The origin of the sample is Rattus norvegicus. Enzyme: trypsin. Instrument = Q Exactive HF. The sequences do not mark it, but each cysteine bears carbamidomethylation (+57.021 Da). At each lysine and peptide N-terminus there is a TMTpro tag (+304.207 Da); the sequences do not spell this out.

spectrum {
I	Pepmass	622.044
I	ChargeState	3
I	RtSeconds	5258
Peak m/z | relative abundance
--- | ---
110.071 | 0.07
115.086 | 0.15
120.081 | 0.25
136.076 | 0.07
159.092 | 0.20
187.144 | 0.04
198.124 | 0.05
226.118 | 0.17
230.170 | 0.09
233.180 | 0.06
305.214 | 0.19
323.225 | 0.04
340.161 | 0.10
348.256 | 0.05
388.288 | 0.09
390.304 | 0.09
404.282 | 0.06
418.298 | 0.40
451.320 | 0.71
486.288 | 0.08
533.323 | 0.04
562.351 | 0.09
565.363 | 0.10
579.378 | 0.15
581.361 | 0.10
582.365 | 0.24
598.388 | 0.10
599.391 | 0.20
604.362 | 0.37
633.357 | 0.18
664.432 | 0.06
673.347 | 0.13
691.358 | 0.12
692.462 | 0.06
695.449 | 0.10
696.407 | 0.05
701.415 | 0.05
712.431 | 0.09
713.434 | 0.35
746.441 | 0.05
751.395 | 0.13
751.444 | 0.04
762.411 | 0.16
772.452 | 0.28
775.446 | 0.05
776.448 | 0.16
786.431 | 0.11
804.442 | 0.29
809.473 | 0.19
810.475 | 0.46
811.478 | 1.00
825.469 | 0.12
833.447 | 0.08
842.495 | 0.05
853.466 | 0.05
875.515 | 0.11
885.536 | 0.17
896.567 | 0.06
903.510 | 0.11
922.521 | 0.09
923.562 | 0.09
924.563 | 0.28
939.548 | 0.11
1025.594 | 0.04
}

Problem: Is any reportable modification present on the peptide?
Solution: No.

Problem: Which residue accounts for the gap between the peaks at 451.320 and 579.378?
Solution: The gap comes to 128.058. The residue that fits is glutamine (Q), residue mass 128.059.

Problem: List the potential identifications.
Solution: ALDPALWTIQK [highly likely, 95%]

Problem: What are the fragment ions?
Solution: y1 (451.320); y2 (579.378); y3 (692.462); y7++ (582.365); b3 (604.362); b4 (701.415); b5 (772.452); b6 (885.536); y2-NH3 (562.351); a1 (348.256); imm W (159.092); whole tag (305.214)

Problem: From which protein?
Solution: Amine oxidase [copper-containing] 3 (Aoc3, O08590), residues 253 to 263 (shared; other genes: 1).